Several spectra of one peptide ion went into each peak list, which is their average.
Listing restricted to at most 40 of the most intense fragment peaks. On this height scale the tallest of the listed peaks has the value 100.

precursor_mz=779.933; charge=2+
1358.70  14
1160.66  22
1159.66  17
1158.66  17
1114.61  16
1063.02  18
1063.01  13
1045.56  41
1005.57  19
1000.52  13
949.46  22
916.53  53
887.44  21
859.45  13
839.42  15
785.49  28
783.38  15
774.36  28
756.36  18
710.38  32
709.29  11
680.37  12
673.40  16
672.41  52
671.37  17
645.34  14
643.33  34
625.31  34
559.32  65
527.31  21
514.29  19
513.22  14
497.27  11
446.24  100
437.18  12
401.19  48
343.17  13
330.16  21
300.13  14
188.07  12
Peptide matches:
#1 TVEALEMLLLPMAK [confident, 99%]
Mods: none
Calculated monoisotopic mass: 1557.8510 Da
Share of listed intensity explained: 72%
Cleavages seen: 9 of 13
Order not shown by the fragments: T1-V2, P11-K14
What each peak is: 446.24 y(4), 559.32 y(5), 672.41 y(6), 785.49 y(7), 916.53 y(8), 1045.56 y(9), 1158.66 y(10), 1358.70 y(12), 330.16 b(3), 401.19 b(4), 514.29 b(5), 643.33 b(6), 774.36 b(7), 887.44 b(8), 1000.52 b(9), 671.37 y(12)-NH3++, 625.31 b(6)-H2O, 756.36 b(7)-H2O, 859.45 a(8), 300.13 PMA internal, 673.40 y(6) isotope, 1159.66 y(10) isotope, 1160.66 y(10) 2nd isotope

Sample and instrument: Taxonomy: Zea mays. MS/MS fragmentation: CID.